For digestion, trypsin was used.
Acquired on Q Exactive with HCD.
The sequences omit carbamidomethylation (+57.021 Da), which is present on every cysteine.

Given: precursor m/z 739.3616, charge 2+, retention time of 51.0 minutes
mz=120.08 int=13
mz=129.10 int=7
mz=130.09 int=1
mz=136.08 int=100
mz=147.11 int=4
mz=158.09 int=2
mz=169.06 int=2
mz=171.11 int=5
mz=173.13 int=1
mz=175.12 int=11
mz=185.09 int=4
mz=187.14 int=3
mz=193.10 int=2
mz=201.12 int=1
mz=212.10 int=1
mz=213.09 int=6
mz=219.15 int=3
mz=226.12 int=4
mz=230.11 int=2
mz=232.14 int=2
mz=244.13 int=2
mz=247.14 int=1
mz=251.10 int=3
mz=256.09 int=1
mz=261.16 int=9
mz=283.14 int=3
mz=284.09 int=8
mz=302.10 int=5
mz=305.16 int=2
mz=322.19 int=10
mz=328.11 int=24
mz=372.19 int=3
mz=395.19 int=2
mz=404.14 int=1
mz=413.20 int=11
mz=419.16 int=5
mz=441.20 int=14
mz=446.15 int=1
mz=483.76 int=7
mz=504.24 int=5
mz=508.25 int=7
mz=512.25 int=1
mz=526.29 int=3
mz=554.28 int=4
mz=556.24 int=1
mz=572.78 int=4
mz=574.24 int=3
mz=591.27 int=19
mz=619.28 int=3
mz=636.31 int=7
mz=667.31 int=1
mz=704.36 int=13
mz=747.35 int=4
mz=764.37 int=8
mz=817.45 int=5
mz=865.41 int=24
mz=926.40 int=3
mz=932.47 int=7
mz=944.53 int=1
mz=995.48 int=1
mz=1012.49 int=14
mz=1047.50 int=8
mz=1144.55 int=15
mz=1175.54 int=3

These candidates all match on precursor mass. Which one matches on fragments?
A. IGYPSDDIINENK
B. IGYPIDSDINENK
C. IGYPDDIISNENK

C
Matched b and y ion counts: 7 for A, 7 for B and 11 for C.

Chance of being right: 0.99
Peak assignments:
129.10,y1-H2O
130.09,y1-NH3
136.08,Imm-Y
147.11,y1
171.11,b2
173.13,int(IS-CO)
185.09,int(PD-CO)
201.12,int(IS)
213.09,int(PD)
244.13,y2-NH3
261.16,y2
328.11,int(PDD)
372.19,y3-H2O
441.20,int(PDDI)
504.24,y4
554.28,int(PDDII)
572.78,y10^2+
574.24,y5-NH3
591.27,y5
704.36,y6
817.45,y7
932.47,y8
1047.50,y9
1144.55,y10
Further peaks fit a co-eluting peptide: EGDYFTQQGEFR, charge 2, m/z 738.82; its peaks: y1 175.12, b3 302.10, y2 322.19, y4 508.25, y5 636.31, y6 764.37, y7 865.41, y8 1012.49, y9 1175.54